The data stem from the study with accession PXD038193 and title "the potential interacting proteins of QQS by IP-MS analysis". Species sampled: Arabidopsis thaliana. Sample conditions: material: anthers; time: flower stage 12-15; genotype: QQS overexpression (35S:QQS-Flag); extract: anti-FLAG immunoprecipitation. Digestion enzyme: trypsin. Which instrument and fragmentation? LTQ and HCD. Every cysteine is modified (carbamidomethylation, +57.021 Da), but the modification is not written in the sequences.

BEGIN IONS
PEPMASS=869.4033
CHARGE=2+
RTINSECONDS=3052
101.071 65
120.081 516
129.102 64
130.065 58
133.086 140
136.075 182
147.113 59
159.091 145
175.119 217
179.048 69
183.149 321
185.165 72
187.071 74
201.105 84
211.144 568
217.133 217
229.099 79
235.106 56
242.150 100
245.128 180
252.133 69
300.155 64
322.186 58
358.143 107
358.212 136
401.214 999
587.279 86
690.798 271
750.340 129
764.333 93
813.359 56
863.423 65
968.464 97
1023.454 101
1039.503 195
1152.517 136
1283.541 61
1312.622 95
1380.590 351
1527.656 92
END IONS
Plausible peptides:
1. LPFPMECLYADPER (prob. 99%)
Modified residues: only the fixed ones
Molecular formula: C78H116N18O23S2
Theoretical neutral mass: 1736.7902 Da
Stretches of unproven order: L1-P2, M5-E6, A10-D11, P12-E13
Ions assigned:
- y3, 401.214
- b2, 211.144
- immonium F, 120.081
- y11, 1380.590
- a2, 183.149
- y11^2+, 690.798
- y1, 175.119
- internal PF-CO, 217.133
- immonium Y, 136.075
- internal PF, 245.128
- b3, 358.212
- y6, 750.340
- internal PME, 358.143
- y8, 1023.454
- y12^2+, 764.333
- y12, 1527.656
- y5, 587.279
- internal PM-CO, 201.105
- internal PM, 229.099
- internal AD, 187.071
- y7, 863.423
- y10, 1283.541
- internal YA, 235.106